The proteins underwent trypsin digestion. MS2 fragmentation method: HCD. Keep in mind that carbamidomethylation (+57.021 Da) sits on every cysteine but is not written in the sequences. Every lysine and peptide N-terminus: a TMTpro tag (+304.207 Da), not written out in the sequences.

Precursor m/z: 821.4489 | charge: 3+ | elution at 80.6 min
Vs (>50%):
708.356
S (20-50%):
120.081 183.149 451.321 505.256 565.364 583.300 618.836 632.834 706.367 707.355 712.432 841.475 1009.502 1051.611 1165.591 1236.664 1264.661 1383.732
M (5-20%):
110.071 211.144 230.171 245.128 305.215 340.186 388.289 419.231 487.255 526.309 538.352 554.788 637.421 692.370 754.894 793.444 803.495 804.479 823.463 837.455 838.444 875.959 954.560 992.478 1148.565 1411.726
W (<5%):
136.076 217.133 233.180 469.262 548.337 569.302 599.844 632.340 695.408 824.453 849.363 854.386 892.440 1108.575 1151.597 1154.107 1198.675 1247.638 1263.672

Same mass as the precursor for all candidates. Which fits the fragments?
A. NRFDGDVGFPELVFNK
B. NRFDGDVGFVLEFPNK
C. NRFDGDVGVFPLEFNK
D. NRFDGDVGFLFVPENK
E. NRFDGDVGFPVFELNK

C, i.e. NRFDGDVGVFPLEFNK. The matched b and y ions number 12 for A, 14 for B, 23 for C, 10 for D and 12 for E.

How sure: 99%
Ions assigned:
451.321 → y1
565.364 → y2
712.432 → y3
841.475 → y4
954.560 → y5
1051.611 → y6
526.309 → y6 2+
1198.675 → y7
599.844 → y7 2+
837.455 → b4
419.231 → b4 2+
1009.502 → b6
505.256 → b6 2+
1108.575 → b7
554.788 → b7 2+
1165.591 → b8
583.300 → b8 2+
1264.661 → b9
632.834 → b9 2+
1411.726 → b10
706.367 → b10 2+
754.894 → b11 2+
875.959 → b13 2+
548.337 → y2-NH3
695.408 → y3-NH3
823.463 → y4-H2O
824.453 → y4-NH3
992.478 → b6-NH3
1148.565 → b8-NH3
1247.638 → b9-NH3
1236.664 → a9
1383.732 → a10
183.149 → int(PL-CO)
211.144 → int(PL)
217.133 → int(FP-CO)
245.128 → int(FP)
340.186 → int(PLE)
487.255 → int(FPLE)
120.081 → immonium F
305.215 → tag ion